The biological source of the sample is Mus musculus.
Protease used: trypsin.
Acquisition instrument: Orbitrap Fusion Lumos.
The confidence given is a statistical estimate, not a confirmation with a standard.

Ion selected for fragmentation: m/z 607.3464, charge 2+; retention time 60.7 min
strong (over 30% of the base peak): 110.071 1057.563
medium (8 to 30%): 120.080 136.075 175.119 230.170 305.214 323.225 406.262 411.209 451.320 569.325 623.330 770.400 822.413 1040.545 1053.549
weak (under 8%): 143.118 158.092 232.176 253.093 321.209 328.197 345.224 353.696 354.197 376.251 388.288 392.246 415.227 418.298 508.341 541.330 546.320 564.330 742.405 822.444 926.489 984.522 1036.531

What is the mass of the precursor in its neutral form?
The expression (m/z − 1.00728) × 2 evaluates to 1212.678 Da.

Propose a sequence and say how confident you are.
[TMTpro]-SSSGFVGLR (confident)

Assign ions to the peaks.
- 120.080: imm(F)
- 158.092: y1-NH3
- 175.119: y1
- 305.214: intact tag
- 328.197: y3-NH3
- 345.224: y3
- 392.246: b1
- 623.330: b4
- 742.405: a5
- 770.400: b5
- 822.444: y8
- 926.489: b7